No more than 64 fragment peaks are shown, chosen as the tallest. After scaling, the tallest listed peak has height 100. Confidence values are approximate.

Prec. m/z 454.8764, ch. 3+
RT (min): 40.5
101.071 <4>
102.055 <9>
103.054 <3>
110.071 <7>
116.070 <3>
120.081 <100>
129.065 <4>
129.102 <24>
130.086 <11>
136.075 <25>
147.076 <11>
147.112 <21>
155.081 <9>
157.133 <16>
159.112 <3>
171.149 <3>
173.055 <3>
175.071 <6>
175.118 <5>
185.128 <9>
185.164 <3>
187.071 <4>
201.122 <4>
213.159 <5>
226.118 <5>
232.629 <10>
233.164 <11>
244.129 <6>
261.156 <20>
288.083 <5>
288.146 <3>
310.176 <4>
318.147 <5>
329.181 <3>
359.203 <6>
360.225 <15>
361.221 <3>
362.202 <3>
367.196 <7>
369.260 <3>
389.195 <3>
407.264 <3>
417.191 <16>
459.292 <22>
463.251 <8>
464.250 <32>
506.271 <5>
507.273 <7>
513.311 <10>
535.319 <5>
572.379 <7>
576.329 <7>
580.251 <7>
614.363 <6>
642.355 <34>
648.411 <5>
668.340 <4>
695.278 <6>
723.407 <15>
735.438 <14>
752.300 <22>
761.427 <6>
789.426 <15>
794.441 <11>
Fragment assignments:
| m/z | ion |
|---|---|
| 147.112 | y1 +K |
| 310.176 | y2 +Y |
| 367.196 | y3 +G |
| 464.250 | y4 +P |
| 232.629 | y4^2 |
| 668.340 | y6 +GF |
| 288.146 | b2 +RM |
| 417.191 | b3 +E |
| 580.251 | b4 +Y |
| 695.278 | b5 +D |
| 752.300 | b6 +G |
| 129.102 | y1-18 |
| 130.086 | y1-17 |
| 147.076 | y2-17^2 |
| 389.195 | a3 |
| 155.081 | internal PG |
| 173.055 | internal DG |
| 318.147 | internal PGY |
| 102.055 | Imm-E |
| 120.081 | Imm-F |
| 136.075 | Imm-Y |
Putative peptide: RMEYDGFPGYK
P(correct): 99%
Lower-ranked matches: none
PTMs: none | Molecular formula: C62H87N15O18S | Calculated mass: 1361.6074 Da | Matched intensity: 50% | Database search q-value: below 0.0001 | Neutral mass: 1361.607 Da
Probably co-isolated: SSSLQFLK (2+, m/z 455.26): b2 175.071, y3 407.264, y4 535.319, y5 648.411, y6 735.438

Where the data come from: Sample: Maribacter sp. MAR_2009_72. The sample: strain: MAR_2009_72 (DSM 29384); material: cells; medium: HaHa_100V with 0.3 g/L casamino acids; treatment: galactose; dose: 2 g/L; time: harvest at OD600 0.25. Peptides were generated by digestion with trypsin. The mass spectrometer used was Q Exactive HF, with HCD as the fragmentation method.